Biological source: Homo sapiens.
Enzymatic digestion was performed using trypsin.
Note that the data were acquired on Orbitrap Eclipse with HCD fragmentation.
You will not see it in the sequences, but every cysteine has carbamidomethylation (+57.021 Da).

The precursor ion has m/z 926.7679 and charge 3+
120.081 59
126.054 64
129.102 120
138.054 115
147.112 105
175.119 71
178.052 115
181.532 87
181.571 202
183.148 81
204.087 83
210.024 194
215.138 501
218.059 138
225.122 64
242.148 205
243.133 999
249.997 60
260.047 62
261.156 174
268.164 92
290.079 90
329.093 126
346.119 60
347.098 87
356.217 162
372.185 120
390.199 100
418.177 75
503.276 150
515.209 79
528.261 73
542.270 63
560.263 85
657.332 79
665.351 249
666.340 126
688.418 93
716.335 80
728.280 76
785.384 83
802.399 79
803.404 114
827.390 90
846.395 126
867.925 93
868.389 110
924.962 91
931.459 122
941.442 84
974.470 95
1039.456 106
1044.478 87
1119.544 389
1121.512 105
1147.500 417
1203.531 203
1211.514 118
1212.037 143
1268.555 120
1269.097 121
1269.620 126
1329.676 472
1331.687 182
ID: LELQGCEVNGCSTPLGMENGKIENK at M+1
Certainty: 65%
Competing matches: LELQ[+0.9840]GCEVNGCSTPLGMENGKIENK, probability 10%; LELQGCEVN[+0.9840]GCSTPLGMENGKIENK, probability 10%
Source protein: Coagulation factor V (F5, P12259) | Species: Homo sapiens | Observed mass: 2777.282 Da (M+1 peak)
Explained peaks (best match): y(1)-H2O 129.102, y(1) 147.112, a(2) 215.138, int. GC 218.059, b(2)-H2O 225.122, int. LQ 242.148, b(2) 243.133, y(2) 261.156, int. PLG 268.164, int. CE 290.079, int. QGC 346.119, b(3) 356.217, y(3)-H2O 372.185, y(3) 390.199, y(4) 503.276, y(12) 2+ 665.351, y(16) 2+ 867.925, y(18) 2+ 974.470, y(10) 1119.544, y(21) 2+ 1147.500, y(12) 1329.676